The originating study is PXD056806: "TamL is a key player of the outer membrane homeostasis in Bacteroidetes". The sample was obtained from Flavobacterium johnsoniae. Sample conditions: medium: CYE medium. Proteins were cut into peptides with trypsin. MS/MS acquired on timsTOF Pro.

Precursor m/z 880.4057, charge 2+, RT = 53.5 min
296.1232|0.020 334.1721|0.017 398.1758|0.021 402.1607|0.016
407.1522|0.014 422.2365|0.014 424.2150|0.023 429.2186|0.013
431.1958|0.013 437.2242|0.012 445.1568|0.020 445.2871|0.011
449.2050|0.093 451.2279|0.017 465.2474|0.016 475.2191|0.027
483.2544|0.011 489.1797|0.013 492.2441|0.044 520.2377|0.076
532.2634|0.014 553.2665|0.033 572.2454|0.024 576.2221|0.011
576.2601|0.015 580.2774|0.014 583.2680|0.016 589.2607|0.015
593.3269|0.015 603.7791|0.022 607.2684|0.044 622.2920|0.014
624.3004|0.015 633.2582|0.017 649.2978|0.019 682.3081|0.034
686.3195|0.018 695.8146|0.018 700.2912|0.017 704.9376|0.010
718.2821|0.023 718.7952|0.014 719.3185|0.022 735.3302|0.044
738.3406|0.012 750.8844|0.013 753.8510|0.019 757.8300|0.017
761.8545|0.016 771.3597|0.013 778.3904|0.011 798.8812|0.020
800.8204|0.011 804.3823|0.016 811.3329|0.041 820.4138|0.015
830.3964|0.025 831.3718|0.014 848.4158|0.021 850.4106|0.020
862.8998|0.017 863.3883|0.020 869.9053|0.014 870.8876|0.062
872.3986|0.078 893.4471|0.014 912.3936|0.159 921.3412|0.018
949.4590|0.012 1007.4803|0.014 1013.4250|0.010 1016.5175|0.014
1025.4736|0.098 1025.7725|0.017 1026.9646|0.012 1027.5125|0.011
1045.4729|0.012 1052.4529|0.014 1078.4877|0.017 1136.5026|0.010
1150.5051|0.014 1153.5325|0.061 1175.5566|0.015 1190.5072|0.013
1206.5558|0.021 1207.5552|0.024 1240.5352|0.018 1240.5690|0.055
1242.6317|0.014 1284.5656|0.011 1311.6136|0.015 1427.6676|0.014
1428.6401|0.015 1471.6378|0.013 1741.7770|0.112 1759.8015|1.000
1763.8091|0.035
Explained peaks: 424.2150 = y3 +YNK, 553.2665 = y4 +E, 682.3081 = y5 +E, 811.3329 = y6 +E, 912.3936 = y7 +T, 1025.4736 = y8 +L, 1153.5325 = y9 +Q, 1240.5690 = y10 +S, 1311.6136 = y11 +A, 798.8812 = y14(2+) +GID, 334.1721 = b3 +YGI, 449.2050 = b4 +D, 520.2377 = b5 +A, 607.2684 = b6 +S, 735.3302 = b7 +Q, 848.4158 = b8 +L, 949.4590 = b9 +T, 1078.4877 = b10 +E, 1207.5552 = b11 +E, 1007.4803 = y8-H2O, 1136.5026 = y9-NH3, 761.8545 = y13-NH3(2+), 431.1958 = b4-H2O, 589.2607 = b6-H2O, 830.3964 = b8-H2O, 831.3718 = b8-NH3, 1190.5072 = b11-NH3, 492.2441 = a5, 820.4138 = a8, 1759.8015 = parent, 402.1607 = internal DASQ, 489.1797 = internal TEEE
Best candidate: YGIDASQLTEEEYNK, 99%
Error: +1.1 ppm
Bond coverage: 11 of 14
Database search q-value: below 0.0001
Protein: DUF2723 domain-containing protein (SAMN05444388_101302, A0A1M6RAS5)
Protein's organism: Flavobacterium johnsoniae
Neutral mass: 1758.797 Da
Order taken from the database: G2-I3, Y13-K15